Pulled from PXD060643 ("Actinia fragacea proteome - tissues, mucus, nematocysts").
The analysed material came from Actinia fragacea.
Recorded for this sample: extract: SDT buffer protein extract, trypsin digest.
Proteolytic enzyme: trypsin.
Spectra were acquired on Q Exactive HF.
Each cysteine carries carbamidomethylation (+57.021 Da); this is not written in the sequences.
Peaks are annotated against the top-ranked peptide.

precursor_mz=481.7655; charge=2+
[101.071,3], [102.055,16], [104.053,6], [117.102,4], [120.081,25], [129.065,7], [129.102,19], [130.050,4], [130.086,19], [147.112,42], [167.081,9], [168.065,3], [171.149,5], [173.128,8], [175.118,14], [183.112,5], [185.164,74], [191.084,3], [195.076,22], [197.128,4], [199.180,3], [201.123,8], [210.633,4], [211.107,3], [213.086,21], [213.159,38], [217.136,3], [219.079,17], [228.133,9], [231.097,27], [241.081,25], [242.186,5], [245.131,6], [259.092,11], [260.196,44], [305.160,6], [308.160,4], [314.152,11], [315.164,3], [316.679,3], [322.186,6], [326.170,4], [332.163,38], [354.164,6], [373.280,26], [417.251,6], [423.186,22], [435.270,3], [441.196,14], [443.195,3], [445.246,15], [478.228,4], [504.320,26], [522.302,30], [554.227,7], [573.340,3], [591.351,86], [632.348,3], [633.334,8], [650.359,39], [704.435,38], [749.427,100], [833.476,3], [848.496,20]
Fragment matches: 147.112 -> y1; 260.196 -> y2; 373.280 -> y3; 504.320 -> y4; 591.351 -> y5; 704.435 -> y6; 833.476 -> y7; 259.092 -> b2; 129.102 -> y1-H2O; 130.086 -> y1-NH3; 242.186 -> y2-H2O; 573.340 -> y5-H2O; 241.081 -> b2-H2O; 354.164 -> b3-H2O; 441.196 -> b4-H2O; 102.055 -> a1; 231.097 -> a2; 314.152 -> int. LSM-H2O; 332.163 -> int. LSM; 445.246 -> int. LSML; 104.053 -> immonium M
Assignment: EELSMLLK
Reliability: very high, 99%
Alternatives: n/a
Modifications: none
Precursor mass error: +1.1 ppm
Bond coverage: 7 of 7
Measured neutral mass: 961.516 Da
Looks chimeric with: IVVQSLFR (2+), giving 175.118 -> y1; 213.159 -> b2; 322.186 -> y2; 435.270 -> y3; 522.302 -> y4; 650.359 -> y5; 749.427 -> y6; 848.496 -> y7